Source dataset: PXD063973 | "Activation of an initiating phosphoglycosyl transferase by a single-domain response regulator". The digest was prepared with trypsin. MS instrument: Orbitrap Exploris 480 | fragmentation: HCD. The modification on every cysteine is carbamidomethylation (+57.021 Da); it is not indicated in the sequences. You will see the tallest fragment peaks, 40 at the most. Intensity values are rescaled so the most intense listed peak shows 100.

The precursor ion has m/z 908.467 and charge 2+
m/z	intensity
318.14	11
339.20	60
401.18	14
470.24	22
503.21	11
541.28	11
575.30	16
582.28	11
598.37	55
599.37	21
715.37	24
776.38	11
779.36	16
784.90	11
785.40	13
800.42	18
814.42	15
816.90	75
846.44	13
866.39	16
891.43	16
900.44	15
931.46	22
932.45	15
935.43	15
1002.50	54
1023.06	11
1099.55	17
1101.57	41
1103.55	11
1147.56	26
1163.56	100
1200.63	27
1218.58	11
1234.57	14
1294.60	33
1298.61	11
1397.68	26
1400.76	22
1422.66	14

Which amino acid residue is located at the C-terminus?
Arginine, written R.

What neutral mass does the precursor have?
1814.919 Da; that is (m/z − 1.00728) times 2.

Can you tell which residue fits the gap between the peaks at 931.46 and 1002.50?
The observed gap, 71.04, agrees with the residue mass of alanine (A), 71.04.

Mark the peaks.
598.37 is y5; 800.42 is y7 +SD; 931.46 is y8 +M; 1002.50 is y9 +A; 1101.57 is y10 +V; 1200.63 is y11 +V; 1400.76 is y13 +SL; 503.21 is b5; 715.37 is b7 +LV; 814.42 is b8 +V; 1103.55 is b11 +AMS; 1218.58 is b12 +D; 1298.61 is b13-NH3

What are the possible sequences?
DDGKSLVVAMSDPLNVR, 0.99
Probable co-eluting peptide: AIPIQMPSLSPTM(ox)TEGK, 2+, precursor 908.96. Ions: 779.36 is y7; 866.39 is y8; 1163.56 is y11; 1294.60 is y12; 1422.66 is y13